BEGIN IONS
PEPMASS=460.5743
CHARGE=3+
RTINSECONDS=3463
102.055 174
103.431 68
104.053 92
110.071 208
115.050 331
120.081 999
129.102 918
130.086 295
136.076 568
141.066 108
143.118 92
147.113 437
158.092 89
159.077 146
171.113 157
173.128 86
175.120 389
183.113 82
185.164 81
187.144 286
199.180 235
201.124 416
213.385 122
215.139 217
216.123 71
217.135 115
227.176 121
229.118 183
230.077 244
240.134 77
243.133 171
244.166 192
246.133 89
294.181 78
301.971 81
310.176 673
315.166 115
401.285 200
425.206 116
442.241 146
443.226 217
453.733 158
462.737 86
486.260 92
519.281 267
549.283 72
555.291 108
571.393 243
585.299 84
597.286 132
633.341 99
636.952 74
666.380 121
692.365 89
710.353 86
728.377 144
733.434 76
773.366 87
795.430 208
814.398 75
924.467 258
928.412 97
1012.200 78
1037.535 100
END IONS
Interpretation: GGDLLEELKDYK
Certainty: almost certain, 99%
Mods: none | Matched intensity: 42% | Precursor neutral mass: 1378.701 Da | Residues the ladder does not order: L8-K9
Peak identities: y1-H2O (129.102) | y2 (310.176) | imm. Y (136.076) | y1 (147.113) | b2 (115.050) | y1-NH3 (130.086) | y8²⁺ (519.281) | y7 (924.467) | b3 (230.077) | y6 (795.430) | imm. E (102.055) | y7-H2O²⁺ (453.733) | y5 (666.380) | y3 (425.206) | y8 (1037.535) | y10²⁺ (633.341) | y7²⁺ (462.737) | b6 (585.299)

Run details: The biological source of the sample is Maribacter sp. MAR_2009_72. Sample conditions: strain: MAR_2009_72 (DSM 29384); material: cells; medium: HaHa_100V with 0.3 g/L casamino acids; treatment: galactose; dose: 2 g/L; time: harvest at OD600 0.25. Digestion was done with trypsin. The instrument was Q Exactive HF, and the fragmentation method was HCD.